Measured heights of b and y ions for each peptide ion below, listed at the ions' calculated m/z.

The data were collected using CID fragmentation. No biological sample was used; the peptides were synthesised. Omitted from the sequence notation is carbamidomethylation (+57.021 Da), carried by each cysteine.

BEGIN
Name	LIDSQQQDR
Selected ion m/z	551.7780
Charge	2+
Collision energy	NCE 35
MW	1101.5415
876.381 100 = y7+; 761.354 22 = y6+; 227.175 20 = b2+; 342.202 13 = b3+; 438.694 13 = y7++; 418.204 11 = y3+
546.263 10 = y4+; 290.146 8 = y2+; 495.236 8 = y8++; 429.234 7 = b4+; 674.322 7 = y5+; 685.352 4 = b6+
813.410 4 = b7+; 928.437 4 = b8+; 175.119 2 = y1+; 381.180 1 = y6++; 989.465 1 = y8+
END

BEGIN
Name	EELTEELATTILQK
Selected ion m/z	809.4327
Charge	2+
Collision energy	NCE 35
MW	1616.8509
774.472 100 = y7+; 703.435 92 = y6+; 1016.599 70 = y9+; 602.387 61 = y5+; 744.911 48 = y13++; 887.556 48 = y8+
501.340 42 = y4+; 1145.641 39 = y10+; 388.255 36 = y3+; 844.393 30 = b7+; 915.431 29 = b8+; 1246.689 23 = y11+
1471.753 20 = b13+; 731.309 16 = b6+; 1117.526 12 = b10+; 1230.610 11 = b11+; 1343.694 11 = b12+; 1359.773 11 = y12+
680.390 9 = y12++; 275.171 8 = y2+; 473.224 7 = b4+; 372.177 6 = b3+; 259.092 5 = b2+; 623.848 3 = y11++
END

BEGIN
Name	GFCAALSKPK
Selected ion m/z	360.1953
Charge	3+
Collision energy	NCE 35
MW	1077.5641
437.744 100 = y8++; 459.293 29 = y4+; 572.377 21 = y5+; 286.692 16 = y5++; 365.128 16 = b3+; 643.414 13 = y6+
322.211 11 = y6++; 507.202 11 = b5+; 244.166 5 = y2+; 372.261 5 = y3+
END

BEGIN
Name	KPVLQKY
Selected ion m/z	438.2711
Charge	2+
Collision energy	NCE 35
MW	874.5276
747.440 100 = y6+; 566.366 58 = b5+; 694.461 50 = b6+; 374.224 40 = y6++; 182.081 28 = y1+; 650.387 22 = y5+
551.319 21 = y4+; 310.176 19 = y2+; 347.734 16 = b6++; 226.155 15 = b2+; 325.223 15 = b3+; 283.687 5 = b5++
325.697 3 = y5++
END

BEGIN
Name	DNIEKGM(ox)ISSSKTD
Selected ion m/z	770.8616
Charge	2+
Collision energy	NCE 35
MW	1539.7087
713.348 100 = y13++; 624.284 56 = y6+; 656.327 47 = y12++; 704.343 47 = b13++; 941.424 35 = y9+; 917.440 33 = b8+
537.251 23 = y5+; 653.819 23 = b12++; 657.320 21 = b6+; 737.368 16 = y7+; 1069.519 16 = y10+; 1198.562 14 = y11+
363.187 12 = y3+; 472.204 12 = b4+; 599.785 12 = y11++; 1004.472 12 = b9+; 343.161 9 = b3+; 600.299 9 = b5+
1306.631 9 = b12+; 230.077 7 = b2+; 1178.536 7 = b11+; 369.187 5 = y7++; 450.219 5 = y4+; 535.263 5 = y10++
804.356 2 = b7+; 884.403 2 = y8+
END

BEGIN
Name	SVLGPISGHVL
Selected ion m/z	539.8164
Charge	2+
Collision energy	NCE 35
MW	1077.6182
446.766 100 = y9++; 779.441 43 = y8+; 892.525 35 = y9+; 722.420 33 = y7+; 512.283 23 = y5+; 361.713 15 = y7++
187.108 14 = b2+; 425.251 14 = y4+; 357.213 12 = b4+; 300.192 11 = b3+; 474.269 8 = b10++; 654.382 6 = b7+
496.300 5 = y10++; 454.266 4 = b5+; 567.350 4 = b6+; 390.224 3 = y8++; 848.462 2 = b9+; 368.229 1 = y3+
625.367 1 = y6+
END

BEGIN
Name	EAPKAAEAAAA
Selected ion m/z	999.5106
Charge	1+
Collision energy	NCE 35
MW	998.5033
910.463 100 = b10+; 568.309 47 = b6+; 799.431 46 = y9+; 839.426 43 = b9+; 497.272 23 = b5+; 768.389 15 = b8+
870.468 11 = y10+; 697.352 10 = b7+; 426.235 2 = b4+
END

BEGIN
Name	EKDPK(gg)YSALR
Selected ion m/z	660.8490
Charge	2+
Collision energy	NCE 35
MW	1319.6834
948.526 100 = y7+; 474.767 94 = y7++; 1063.553 41 = y8+; 373.172 29 = b3+; 609.336 27 = y5+; 446.272 24 = y4+
596.328 15 = y9++; 532.280 11 = y8++; 258.145 5 = b2+; 359.240 5 = y3+; 288.203 3 = y2+; 851.473 3 = y6+
1146.579 3 = b9+; 426.240 2 = y6++; 712.362 2 = b5+; 875.426 2 = b6+; 962.458 1 = b7+
END

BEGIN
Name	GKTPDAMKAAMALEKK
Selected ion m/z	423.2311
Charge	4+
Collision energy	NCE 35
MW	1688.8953
502.267 100 = y14+++; 468.584 36 = y13+++; 404.250 26 = y3+; 397.891 18 = y11+++; 415.215 18 = b8++; 517.334 15 = y4+
587.291 14 = b12++; 588.372 14 = y5+; 486.253 11 = b10++; 515.271 11 = b15+++; 186.124 10 = b2+; 499.251 10 = b5+
495.294 8 = y9++; 653.846 8 = y12++; 395.728 7 = y7++; 551.773 7 = b11++; 259.171 6 = y4++; 294.689 6 = y5++
275.208 5 = y2+; 360.210 5 = y6++; 431.247 5 = y8++; 560.815 5 = y10++; 596.333 5 = y11++; 702.373 5 = y13++
708.355 5 = b14++; 391.863 4 = b12+++; 570.288 4 = b6+; 147.113 3 = y1+; 374.212 3 = y10+++; 384.224 3 = b4+
544.965 3 = y15+++; 701.329 3 = b7+; 240.476 2 = y6+++; 287.171 2 = b3+; 324.504 2 = b10+++; 436.233 2 = y12+++
450.734 2 = b9++; 472.572 2 = b14+++; 138.108 1 = y2++; 250.129 1 = b5++; 277.146 1 = b8+++; 287.834 1 = y8+++
351.168 1 = b7++; 368.184 1 = b11+++; 429.558 1 = b13+++; 643.833 1 = b13++; 719.412 1 = y6+
END

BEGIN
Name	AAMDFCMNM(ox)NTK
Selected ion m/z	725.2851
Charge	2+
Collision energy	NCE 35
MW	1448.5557
509.239 100 = y4+; 654.248 66 = y10++; 914.353 63 = y7+; 754.322 40 = y6+; 623.282 37 = y5+; 1061.421 37 = y8+
696.248 31 = b6+; 689.767 29 = y11++; 1176.448 20 = y9+; 536.217 17 = b5+; 531.214 14 = y8++; 827.288 14 = b7+
362.203 11 = y3+; 389.149 11 = b4+; 588.728 11 = y9++; 1303.457 11 = b11+; 941.331 9 = b8+; 1202.410 9 = b10+
377.665 6 = y6++; 1088.367 6 = b9+; 248.160 3 = y2+; 274.122 3 = b3+; 457.680 3 = y7++
END

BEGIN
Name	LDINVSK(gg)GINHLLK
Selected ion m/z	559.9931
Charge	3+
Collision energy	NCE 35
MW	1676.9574
725.430 100 = y12++; 668.888 50 = y11++; 782.944 44 = y13++; 611.867 16 = y10++; 229.118 14 = b2+; 794.488 9 = y7+
518.817 6 = y8++; 624.383 6 = y5+; 442.745 5 = b7++; 510.340 5 = y4+; 766.433 5 = b13++; 342.202 3 = b3+
397.748 3 = y7++; 527.798 3 = b9++; 709.891 3 = b12++; 260.197 2 = y2+; 456.245 2 = b4+; 312.695 1 = y5++
369.237 1 = y6++; 373.281 1 = y3+; 653.349 1 = b11++; 737.467 1 = y6+; 1123.658 1 = y9+
END

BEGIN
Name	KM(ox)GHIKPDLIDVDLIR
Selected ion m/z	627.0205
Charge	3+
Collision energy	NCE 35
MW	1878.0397
584.832 100 = y10++; 730.409 75 = y6+; 615.382 70 = y5+; 875.980 60 = y15++; 575.326 46 = b10++; 711.397 40 = b6+
843.493 39 = y7+; 583.302 33 = b5+; 802.462 28 = y14++; 956.578 26 = y8+; 401.287 23 = y3+; 1168.657 23 = y10+
462.242 21 = b8++; 516.314 21 = y4+; 682.374 18 = b12++; 518.784 16 = b9++; 648.880 16 = y11++; 739.887 14 = b13++
808.450 14 = b7+; 773.951 12 = y13++; 470.218 11 = b4+; 796.429 11 = b14++; 356.202 9 = b6++; 705.422 9 = y12++
536.306 7 = y9++; 852.971 7 = b15++; 1071.604 7 = y9+; 308.195 5 = y5++; 365.708 4 = y6++; 404.729 4 = b7++
422.250 4 = y7++; 478.792 4 = y8++; 235.613 2 = b4++; 288.203 2 = y2+; 923.477 2 = b8+; 1036.561 2 = b9+
END

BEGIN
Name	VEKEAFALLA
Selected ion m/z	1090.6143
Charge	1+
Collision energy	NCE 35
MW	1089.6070
1001.567 100 = b9+; 888.483 47 = b8+; 775.398 11 = b7+; 704.361 7 = b6+; 862.503 3 = y8+; 486.256 2 = b4+
557.293 2 = b5+
END

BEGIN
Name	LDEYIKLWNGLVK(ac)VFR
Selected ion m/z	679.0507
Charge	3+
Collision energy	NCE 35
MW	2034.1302
904.017 100 = y14++; 591.361 66 = y4+; 690.430 64 = y5+; 839.496 48 = y13++; 701.422 33 = y11++; 961.530 31 = y15++
634.308 22 = b5+; 322.187 21 = y2+; 421.256 21 = y3+; 345.719 17 = y5++; 860.535 17 = y7+; 857.482 16 = b14++
521.224 13 = b4+; 722.895 13 = b12++; 229.118 12 = b2+; 616.819 11 = b10++; 757.964 10 = y12++; 358.161 9 = b3+
588.308 9 = b9++; 875.487 9 = b7+; 1061.567 9 = b8+; 531.287 8 = b8++; 637.374 8 = y10++; 803.514 7 = y6+
296.184 5 = y4++; 402.261 5 = y6++; 580.832 5 = y9++; 762.403 5 = b6+; 807.948 5 = b13++; 974.578 5 = y8+
430.771 4 = y7++; 931.017 4 = b15++; 1232.631 3 = b10+; 1345.715 3 = b11+; 487.793 2 = y8++; 673.361 2 = b11++
1160.657 2 = y9+; 1175.609 2 = b9+; 1444.783 1 = b12+
END